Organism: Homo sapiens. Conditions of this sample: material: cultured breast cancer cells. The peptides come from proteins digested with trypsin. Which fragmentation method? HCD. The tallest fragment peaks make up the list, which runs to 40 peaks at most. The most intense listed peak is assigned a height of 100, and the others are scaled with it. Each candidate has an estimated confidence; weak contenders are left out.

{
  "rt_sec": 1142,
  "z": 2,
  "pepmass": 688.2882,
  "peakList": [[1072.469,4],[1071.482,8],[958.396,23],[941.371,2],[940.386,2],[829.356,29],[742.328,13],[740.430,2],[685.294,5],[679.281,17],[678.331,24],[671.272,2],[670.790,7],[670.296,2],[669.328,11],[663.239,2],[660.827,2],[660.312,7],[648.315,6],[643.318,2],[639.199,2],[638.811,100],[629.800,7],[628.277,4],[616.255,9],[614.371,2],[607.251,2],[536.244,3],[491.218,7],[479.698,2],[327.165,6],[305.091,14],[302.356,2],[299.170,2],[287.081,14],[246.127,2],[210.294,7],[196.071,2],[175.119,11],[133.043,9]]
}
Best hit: GSC[+57.0215]LESGGHSNDR (99%)
Calculated mass: 1374.5582 Da
Explained intensity: 46%
Bond coverage: 9 of 12
Protein's organism: Homo sapiens
Residues whose order the peaks leave open: G1-S2, S10-D12
Annotation: 133.043 = Imm-C(cam) | 175.119 = y1 | 287.081 = b3-18 | 305.091 = b3 | 479.698 = y9^2+ | 491.218 = y4 | 536.244 = y10^2+ | 607.251 = y11-18^2+ | 616.255 = y11^2+ | 628.277 = y5 | 679.281 = p-18^2+ | 685.294 = y6 | 742.328 = y7 | 829.356 = y8 | 940.386 = y9-18 | 941.371 = y9-17 | 958.396 = y9 | 1071.482 = y10